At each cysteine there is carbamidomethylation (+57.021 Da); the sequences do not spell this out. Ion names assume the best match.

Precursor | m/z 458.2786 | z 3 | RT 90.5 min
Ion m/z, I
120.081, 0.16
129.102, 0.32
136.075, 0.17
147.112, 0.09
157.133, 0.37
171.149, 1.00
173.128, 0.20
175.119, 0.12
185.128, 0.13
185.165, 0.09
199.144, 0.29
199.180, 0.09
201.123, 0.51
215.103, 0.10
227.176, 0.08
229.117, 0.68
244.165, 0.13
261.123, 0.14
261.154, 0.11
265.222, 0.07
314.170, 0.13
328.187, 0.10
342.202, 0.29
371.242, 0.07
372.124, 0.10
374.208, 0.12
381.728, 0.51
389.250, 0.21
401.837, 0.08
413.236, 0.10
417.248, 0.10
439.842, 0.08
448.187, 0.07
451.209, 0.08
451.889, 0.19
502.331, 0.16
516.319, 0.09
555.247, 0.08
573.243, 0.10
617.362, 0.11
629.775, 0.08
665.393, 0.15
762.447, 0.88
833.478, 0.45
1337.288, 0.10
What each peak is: y1 at 147.11, y3 at 261.15, y4 at 389.25, y5 at 502.33, y6 at 665.39, y7 at 762.45, y7++ at 381.73, y8 at 833.48, y8++ at 417.25, b2 at 199.14, b3 at 314.17, y1-H2O at 129.10, a2 at 171.15, int(LA-CO) at 157.13, int(LA) at 185.13, int(LL-CO) at 199.18, int(DL-CO) at 201.12, int(VD) at 215.10, int(LL) at 227.18, int(DL) at 229.12, int(PY) at 261.12, int(VDL) at 328.19, int(DLL) at 342.20, int(PYI) at 374.21, int(DLLA) at 413.24, Y immonium at 136.08
Match: VVDLLAPYIKGGK
Certainty: secure, 99%
PTMs: none
Chemical formula: C65H109N15O17
Precursor mass error: +1.0 ppm
Backbone bonds with an ion: 9 of 12
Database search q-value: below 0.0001
Protein match: ATP synthase subunit beta (atpD, A0ABM5M1Y4)
Protein's organism: Bacillus atrophaeus
Neutral mass: 1371.814 Da
Residues the ladder does not order: none

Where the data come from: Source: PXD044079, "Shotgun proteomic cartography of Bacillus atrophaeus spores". The sample was sourced from Bacillus atrophaeus ATCC 9372. Sample conditions: strain: ATCC 9372; material: spores; extract: SDS-PAGE single band, trypsin digest. The proteins were cleaved with trypsin. The instrument in this experiment was Q Exactive HF.